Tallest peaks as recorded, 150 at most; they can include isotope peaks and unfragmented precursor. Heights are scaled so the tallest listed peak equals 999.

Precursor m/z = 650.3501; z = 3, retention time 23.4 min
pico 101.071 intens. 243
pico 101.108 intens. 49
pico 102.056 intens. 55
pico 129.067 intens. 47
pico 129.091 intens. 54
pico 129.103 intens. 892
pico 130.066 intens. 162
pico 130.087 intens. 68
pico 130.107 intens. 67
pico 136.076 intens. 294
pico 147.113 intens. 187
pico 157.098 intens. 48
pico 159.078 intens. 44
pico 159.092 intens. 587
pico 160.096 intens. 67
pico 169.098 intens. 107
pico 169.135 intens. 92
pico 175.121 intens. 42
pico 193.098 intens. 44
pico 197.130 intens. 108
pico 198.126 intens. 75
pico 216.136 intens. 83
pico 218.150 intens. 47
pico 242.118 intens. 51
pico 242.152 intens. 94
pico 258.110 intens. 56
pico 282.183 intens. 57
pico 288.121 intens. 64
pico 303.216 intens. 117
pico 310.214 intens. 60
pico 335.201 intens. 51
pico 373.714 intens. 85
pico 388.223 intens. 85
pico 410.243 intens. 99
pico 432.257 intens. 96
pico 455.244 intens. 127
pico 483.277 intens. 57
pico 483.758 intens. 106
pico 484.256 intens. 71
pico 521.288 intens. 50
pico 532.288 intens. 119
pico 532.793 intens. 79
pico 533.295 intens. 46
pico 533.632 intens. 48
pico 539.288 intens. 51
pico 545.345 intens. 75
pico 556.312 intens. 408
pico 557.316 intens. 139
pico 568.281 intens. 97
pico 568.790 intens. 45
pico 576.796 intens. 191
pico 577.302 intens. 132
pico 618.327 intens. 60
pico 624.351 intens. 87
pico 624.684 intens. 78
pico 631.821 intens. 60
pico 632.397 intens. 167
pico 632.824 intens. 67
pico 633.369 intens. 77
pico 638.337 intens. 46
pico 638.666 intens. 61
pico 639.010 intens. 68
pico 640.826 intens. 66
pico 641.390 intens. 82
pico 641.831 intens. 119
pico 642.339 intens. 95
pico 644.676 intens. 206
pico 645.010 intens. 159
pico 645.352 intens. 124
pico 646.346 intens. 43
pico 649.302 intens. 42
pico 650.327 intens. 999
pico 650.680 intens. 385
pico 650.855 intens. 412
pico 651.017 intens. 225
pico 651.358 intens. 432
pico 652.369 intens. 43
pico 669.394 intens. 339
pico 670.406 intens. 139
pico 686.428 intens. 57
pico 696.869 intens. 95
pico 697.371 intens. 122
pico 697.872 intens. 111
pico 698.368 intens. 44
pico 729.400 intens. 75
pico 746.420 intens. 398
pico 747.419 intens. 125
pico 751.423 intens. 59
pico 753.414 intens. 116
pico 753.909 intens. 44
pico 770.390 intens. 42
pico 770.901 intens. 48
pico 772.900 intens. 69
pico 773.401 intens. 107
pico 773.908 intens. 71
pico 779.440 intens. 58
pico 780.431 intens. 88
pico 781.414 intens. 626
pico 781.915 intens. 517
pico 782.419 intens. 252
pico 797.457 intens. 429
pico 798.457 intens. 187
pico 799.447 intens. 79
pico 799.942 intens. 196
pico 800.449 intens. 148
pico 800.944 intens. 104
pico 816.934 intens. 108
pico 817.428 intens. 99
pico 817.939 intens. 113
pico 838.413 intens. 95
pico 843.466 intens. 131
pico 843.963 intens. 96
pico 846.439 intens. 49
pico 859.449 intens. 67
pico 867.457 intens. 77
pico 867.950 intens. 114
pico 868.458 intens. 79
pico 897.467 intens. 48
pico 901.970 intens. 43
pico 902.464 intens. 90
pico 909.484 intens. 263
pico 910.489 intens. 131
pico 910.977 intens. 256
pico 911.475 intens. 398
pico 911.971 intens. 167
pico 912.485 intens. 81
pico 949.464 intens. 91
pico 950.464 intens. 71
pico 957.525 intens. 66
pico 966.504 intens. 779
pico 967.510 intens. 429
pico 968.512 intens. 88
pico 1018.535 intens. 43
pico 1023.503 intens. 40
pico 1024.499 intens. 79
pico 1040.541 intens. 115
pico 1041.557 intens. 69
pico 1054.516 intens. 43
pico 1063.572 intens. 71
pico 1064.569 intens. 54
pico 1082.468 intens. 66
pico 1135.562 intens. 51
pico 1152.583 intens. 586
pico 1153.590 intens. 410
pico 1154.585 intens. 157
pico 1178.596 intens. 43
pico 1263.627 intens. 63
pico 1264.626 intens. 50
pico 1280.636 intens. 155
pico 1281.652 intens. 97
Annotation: 147.113: y1, 303.216: y2, 432.257: y3, 545.345: y4, 746.420: y6, 373.714: y6++, 909.484: y7, 455.244: y7++, 966.504: y8, 483.758: y8++, 1152.583: y9, 576.796: y9++, 1280.636: y10, 640.826: y10++, 697.371: y11++, 781.414: y13++, 816.934: y14++, 867.457: y15++, 910.977: y16++, 216.136: b2, 159.092: b3++, 388.223: b4, 556.312: b6, 669.394: b7, 335.201: b7++, 797.457: b8, 901.970: b16++, 129.103: y1-H2O, 130.087: y1-NH3, 729.400: y6-NH3, 1135.562: y9-NH3, 568.281: y9-NH3++, 1263.627: y10-NH3, 631.821: y10-H2O++, 772.900: y13-NH3++, 902.464: y16-NH3++, 198.126: b2-H2O, 539.288: b6-NH3, 779.440: b8-H2O, 780.431: b8-NH3, 101.108: a1, 644.676: precursor-NH3+++, 169.098: AP internal, 242.152: LQ internal, 282.183: PAL internal, 410.243: PALQ internal, 101.071: imm. Q, 102.056: imm. E, 136.076: imm. Y, 130.107: y1-H2O isotope, 484.256: y8++ isotope, 557.316: b6 isotope, 577.302: y9++ isotope, 645.010: precursor-NH3+++ isotope, 697.872: y11++ isotope, 698.368: y11++ 2nd isotope, 747.419: y6 isotope, 773.401: y13-NH3++ isotope, 773.908: y13-NH3++ 2nd isotope, 781.915: y13++ isotope, 782.419: y13++ 2nd isotope, 798.457: b8 isotope, 817.428: y14++ isotope, 910.489: y7 isotope, 911.475: y16++ isotope, 911.971: y16++ 2nd isotope, 967.510: y8 isotope, 968.512: y8 2nd isotope, 1153.590: y9 isotope, 1154.585: y9 2nd isotope, 1264.626: y10-NH3 isotope
Best match: KSTAPALQWGYNSLERK (prob. 99%)
Modified residues: none
Calculated monoisotopic mass: 1948.0167 Da
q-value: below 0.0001
Neutral mass: 1948.028 Da
Residues the ladder does not order: P5-A6, N12-S13

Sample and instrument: The sample under study is from Acididesulfobacillus acetoxydans. Experimental condition: strain: DSM 29876; material: cells; medium: anoxic basal medium with glycerol and yeast extract; time: mid-exponential phase; treatment: sulfate as electron acceptor (20 mM sulfate). Protease: trypsin. These are HCD spectra acquired on Orbitrap Exploris 480.